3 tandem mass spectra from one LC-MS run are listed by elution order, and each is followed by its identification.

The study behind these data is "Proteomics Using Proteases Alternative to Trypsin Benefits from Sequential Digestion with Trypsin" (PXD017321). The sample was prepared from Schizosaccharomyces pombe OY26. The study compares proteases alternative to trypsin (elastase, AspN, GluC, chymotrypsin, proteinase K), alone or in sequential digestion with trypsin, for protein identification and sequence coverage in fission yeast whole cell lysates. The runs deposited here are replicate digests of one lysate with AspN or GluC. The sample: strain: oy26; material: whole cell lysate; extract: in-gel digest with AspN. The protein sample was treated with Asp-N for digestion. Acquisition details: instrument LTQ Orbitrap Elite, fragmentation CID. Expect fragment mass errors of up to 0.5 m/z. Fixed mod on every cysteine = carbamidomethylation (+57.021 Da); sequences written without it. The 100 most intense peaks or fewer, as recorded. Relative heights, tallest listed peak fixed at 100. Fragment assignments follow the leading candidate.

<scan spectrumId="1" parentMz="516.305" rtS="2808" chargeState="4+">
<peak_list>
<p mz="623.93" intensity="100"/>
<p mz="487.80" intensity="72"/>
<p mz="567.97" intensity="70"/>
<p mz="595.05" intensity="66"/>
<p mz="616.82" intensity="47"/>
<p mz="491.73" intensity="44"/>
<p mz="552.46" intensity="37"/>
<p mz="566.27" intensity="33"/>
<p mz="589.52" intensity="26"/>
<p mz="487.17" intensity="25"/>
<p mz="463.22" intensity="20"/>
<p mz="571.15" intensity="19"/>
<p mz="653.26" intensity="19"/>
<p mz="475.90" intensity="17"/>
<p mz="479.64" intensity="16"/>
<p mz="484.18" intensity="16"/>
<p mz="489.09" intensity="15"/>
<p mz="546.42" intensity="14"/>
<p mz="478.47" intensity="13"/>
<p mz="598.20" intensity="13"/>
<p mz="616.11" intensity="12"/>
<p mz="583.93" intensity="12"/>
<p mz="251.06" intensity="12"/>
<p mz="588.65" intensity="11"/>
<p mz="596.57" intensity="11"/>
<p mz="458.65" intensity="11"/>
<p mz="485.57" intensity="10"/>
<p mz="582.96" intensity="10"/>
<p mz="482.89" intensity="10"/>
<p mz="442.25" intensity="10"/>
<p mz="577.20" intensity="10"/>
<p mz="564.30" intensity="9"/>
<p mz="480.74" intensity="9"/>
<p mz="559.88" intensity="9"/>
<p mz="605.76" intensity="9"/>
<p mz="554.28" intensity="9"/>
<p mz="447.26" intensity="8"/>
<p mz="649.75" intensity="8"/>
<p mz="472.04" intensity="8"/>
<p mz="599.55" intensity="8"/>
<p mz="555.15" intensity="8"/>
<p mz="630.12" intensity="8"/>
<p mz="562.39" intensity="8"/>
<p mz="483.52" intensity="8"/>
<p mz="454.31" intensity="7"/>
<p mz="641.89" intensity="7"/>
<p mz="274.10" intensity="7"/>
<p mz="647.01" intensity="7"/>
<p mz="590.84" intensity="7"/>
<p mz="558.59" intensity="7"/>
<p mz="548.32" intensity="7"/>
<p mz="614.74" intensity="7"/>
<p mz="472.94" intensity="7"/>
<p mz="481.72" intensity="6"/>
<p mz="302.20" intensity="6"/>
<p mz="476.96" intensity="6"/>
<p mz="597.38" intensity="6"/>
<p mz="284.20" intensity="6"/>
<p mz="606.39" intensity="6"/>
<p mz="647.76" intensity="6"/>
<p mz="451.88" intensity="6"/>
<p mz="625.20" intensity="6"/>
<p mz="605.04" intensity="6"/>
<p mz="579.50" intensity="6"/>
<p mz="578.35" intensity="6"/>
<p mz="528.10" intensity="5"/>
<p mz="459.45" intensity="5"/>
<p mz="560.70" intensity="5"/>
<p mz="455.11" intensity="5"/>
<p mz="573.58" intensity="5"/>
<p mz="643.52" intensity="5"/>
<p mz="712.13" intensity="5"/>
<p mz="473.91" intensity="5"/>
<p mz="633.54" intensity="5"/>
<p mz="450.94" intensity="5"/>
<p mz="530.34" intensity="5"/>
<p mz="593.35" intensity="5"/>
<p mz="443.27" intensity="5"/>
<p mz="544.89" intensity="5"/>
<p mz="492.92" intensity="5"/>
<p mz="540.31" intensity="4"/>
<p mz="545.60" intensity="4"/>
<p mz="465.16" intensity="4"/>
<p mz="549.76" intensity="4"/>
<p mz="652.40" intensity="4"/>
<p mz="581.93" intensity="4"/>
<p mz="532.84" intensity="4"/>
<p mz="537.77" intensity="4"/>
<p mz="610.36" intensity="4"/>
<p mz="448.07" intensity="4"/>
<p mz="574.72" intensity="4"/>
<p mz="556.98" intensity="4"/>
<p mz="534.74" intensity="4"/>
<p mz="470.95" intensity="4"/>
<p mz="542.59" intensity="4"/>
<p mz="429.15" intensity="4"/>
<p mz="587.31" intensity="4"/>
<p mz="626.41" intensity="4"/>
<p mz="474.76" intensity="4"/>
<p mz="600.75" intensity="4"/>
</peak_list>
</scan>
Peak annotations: 484.18 -> b(4), 478.47 -> b(8)^2, 554.28 -> y(9)^2 or y(14)-H2O^3
Match: DRLVREGEVVKRTRHIV (confidence 90%)
Bonds covered: 2 of 16; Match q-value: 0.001

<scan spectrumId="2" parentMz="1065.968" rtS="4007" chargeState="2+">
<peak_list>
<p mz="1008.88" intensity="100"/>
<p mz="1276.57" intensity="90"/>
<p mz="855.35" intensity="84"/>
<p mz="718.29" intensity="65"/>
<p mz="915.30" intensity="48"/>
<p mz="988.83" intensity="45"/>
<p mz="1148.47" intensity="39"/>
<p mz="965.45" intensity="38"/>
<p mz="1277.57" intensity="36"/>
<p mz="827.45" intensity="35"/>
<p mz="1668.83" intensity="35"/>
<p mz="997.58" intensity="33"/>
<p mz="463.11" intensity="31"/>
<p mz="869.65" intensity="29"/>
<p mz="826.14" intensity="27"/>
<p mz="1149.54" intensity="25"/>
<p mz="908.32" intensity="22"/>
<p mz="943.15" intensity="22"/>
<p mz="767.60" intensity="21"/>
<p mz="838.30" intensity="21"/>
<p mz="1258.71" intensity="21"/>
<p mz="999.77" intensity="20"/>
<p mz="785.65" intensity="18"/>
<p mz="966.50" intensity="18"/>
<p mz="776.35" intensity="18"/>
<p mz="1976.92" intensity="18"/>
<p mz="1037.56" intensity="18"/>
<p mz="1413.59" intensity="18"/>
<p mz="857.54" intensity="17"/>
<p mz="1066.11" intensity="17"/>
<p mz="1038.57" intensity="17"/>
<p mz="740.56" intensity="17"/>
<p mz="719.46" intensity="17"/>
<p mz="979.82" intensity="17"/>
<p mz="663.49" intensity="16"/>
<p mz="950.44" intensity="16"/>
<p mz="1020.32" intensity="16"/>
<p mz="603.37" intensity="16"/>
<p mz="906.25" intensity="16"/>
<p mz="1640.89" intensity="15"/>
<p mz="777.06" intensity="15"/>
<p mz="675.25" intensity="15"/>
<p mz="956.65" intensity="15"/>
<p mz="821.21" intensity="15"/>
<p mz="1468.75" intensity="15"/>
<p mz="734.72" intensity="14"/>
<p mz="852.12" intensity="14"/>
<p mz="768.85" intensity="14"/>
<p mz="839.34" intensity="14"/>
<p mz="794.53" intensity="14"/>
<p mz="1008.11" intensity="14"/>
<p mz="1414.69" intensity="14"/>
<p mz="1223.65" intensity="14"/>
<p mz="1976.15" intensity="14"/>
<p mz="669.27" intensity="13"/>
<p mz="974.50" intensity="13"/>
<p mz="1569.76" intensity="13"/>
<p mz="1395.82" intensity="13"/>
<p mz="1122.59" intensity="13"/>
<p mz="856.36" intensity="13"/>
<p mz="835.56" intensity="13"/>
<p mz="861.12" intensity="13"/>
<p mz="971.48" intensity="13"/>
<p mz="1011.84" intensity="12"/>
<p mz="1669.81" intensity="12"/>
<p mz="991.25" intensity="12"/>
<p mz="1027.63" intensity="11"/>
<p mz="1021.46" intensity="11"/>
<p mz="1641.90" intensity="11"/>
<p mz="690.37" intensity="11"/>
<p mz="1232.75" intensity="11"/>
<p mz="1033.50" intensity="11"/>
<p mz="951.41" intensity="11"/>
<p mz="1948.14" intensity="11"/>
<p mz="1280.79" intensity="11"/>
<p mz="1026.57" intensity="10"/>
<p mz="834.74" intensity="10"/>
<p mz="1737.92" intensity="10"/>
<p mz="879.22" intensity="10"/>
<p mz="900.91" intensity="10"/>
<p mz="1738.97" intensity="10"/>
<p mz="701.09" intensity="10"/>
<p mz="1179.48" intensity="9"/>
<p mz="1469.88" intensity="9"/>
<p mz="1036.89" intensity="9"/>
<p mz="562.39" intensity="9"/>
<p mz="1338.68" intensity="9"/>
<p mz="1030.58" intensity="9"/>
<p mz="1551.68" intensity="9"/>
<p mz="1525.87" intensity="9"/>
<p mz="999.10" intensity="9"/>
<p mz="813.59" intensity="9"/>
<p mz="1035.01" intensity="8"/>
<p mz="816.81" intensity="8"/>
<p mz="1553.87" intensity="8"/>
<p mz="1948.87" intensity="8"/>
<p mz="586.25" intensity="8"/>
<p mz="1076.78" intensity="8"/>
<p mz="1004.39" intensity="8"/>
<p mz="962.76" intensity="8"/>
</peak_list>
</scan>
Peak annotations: 463.11 -> y(3) +CFH, 908.32 -> y(8), 965.45 -> y(9) +G, 1179.48 -> y(11) +LT, 1276.57 -> y(12) +P, 1413.59 -> y(13) +H, 1569.76 -> y(14) +R, 1008.88 -> y(18)^2, 718.29 -> b(6), 855.35 -> b(7) +H, 1223.65 -> b(11), 1468.75 -> b(14) +GGM, 1668.83 -> b(16) +TV, 838.30 -> b(7)-NH3, 1148.47 -> b(10)-H2O, 690.37 -> a(6), 827.45 -> a(7), 1551.68 -> b(15)-H2O or y(14)-H2O, 719.46 -> b(6)+i, 839.34 -> b(7)-NH3+i, 856.36 -> b(7)+i, 966.50 -> y(9)+i, 1277.57 -> y(12)+i, 1414.69 -> y(13)+i, 1469.88 -> b(14)+i, 1669.81 -> b(16)+i
Match: DSNNMRHPLTGGGMTVCFH (confidence 99%)
Bonds covered: 9 of 18; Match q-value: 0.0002

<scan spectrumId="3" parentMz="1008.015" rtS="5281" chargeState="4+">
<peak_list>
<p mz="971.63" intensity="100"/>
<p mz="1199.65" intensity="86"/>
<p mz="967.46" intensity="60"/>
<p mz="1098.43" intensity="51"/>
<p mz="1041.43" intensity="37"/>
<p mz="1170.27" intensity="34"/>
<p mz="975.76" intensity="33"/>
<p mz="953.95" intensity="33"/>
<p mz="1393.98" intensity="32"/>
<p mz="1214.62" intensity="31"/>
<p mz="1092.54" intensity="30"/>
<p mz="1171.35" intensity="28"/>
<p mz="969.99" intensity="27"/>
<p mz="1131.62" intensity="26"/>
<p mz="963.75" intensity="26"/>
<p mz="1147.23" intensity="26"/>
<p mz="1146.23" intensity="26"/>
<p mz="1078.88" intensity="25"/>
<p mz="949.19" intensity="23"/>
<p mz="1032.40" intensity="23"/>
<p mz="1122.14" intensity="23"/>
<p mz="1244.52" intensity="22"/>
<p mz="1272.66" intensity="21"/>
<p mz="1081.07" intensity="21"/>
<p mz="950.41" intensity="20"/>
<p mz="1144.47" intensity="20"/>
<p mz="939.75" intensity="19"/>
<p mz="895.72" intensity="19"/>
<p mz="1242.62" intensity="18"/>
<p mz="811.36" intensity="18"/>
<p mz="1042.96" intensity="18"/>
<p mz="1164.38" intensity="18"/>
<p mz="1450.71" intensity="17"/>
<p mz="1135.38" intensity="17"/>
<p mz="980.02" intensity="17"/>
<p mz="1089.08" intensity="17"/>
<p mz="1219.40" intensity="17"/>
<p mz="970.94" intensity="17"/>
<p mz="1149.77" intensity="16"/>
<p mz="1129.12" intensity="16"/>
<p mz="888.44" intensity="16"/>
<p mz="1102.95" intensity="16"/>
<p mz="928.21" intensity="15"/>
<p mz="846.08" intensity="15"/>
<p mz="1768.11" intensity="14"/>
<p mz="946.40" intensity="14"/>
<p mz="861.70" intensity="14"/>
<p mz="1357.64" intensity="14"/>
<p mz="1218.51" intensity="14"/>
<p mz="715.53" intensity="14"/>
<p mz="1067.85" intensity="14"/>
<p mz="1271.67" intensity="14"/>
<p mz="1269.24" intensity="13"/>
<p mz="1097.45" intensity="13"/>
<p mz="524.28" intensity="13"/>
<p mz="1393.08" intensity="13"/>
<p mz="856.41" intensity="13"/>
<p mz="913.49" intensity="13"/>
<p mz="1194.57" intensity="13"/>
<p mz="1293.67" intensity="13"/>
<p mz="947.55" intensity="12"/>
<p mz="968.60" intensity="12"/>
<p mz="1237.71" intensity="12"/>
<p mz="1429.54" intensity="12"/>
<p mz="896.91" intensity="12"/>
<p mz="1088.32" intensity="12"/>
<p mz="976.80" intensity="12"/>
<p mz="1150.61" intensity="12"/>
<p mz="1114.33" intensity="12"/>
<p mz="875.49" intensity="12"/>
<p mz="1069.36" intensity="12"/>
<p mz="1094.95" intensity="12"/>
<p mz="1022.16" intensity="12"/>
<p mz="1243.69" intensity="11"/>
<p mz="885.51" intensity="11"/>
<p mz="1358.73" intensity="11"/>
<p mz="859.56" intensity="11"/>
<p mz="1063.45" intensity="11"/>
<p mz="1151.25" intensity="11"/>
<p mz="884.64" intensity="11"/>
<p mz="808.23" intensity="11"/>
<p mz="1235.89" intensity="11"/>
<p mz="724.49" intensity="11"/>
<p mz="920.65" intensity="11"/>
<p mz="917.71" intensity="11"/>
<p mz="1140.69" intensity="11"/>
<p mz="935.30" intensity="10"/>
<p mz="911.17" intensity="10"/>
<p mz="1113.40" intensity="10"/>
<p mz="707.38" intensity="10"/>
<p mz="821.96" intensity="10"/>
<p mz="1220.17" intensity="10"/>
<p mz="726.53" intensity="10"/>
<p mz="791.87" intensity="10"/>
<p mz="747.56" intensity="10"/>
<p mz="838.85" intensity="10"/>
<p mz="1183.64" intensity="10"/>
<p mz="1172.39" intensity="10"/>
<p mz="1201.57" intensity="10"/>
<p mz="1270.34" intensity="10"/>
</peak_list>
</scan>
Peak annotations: 875.49 -> y(8), 1244.52 -> y(11) +LKK, 1768.11 -> y(16), 928.21 -> y(17)^2 +S, 1170.27 -> y(31)^3, 975.76 -> b(17)^2, 1088.32 -> b(19)^2 +PK, 1393.08 -> b(25)^2, 1131.62 -> y(10) or b(20)^2
Match: DTSMSAYMSSRKTFEINPKSPIIAELKKKVEENGAE (confidence 90%)
Bonds covered: 6 of 35; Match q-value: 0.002